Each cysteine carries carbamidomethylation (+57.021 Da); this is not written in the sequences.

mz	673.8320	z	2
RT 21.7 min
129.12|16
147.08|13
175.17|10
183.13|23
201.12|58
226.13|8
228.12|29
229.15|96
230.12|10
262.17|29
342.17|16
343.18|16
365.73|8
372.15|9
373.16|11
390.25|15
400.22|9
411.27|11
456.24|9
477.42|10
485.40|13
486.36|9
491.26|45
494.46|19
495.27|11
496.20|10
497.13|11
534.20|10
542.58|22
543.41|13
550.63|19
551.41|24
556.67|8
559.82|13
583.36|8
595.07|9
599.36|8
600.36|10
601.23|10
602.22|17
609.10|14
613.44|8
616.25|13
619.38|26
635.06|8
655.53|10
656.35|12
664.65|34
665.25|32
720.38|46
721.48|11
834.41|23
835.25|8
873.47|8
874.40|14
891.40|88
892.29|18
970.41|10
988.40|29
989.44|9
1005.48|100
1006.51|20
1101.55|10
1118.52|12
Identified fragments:
| m/z | ion |
|---|---|
| 147.08 | y1 +K |
| 262.17 | y2 +D |
| 390.25 | y3 +Q |
| 491.26 | y4 +T |
| 619.38 | y5 +Q |
| 720.38 | y6 +T |
| 834.41 | y7 +N |
| 891.40 | y8 +G |
| 1005.48 | y9 +N |
| 1118.52 | y10 +I |
| 559.82 | y10^2 |
| 229.15 | b2 +ID |
| 342.17 | b3 +I |
| 456.24 | b4 +N |
| 129.12 | y1-H2O |
| 373.16 | y3-NH3 |
| 873.47 | y8-H2O |
| 874.40 | y8-NH3 |
| 1101.55 | y10-NH3 |
| 201.12 | a2 |
| 599.36 | a6 |
| 664.65 | prec-H2O^2 |
| 721.48 | y6 13C |
| 835.25 | y7 13C |
| 892.29 | y8 13C |
| 1006.51 | y9 13C |
Best candidate: IDINGNTQTQDK (very strong)
PTMs: none | Elemental formula: C54H91N17O23 | Share of listed intensity explained: 59% | Protein match: Outer membrane protein assembly factor BamA (bamA, A0ABU5LVK4) | Measured neutral mass: 1345.649 Da

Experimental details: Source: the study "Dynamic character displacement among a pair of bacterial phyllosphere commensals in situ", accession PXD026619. Organisms in this study: Rhizobium sp. Leaf68 and Sphingomonas sp. Leaf257. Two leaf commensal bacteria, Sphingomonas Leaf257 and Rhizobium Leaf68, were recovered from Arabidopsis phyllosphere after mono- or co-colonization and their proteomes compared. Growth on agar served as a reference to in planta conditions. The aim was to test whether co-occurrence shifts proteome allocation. Proteins were digested with trypsin. Fragmentation was carried out by HCD, with Orbitrap Fusion as the instrument. Low-resolution MS/MS; allow 0.5 m/z on fragment masses.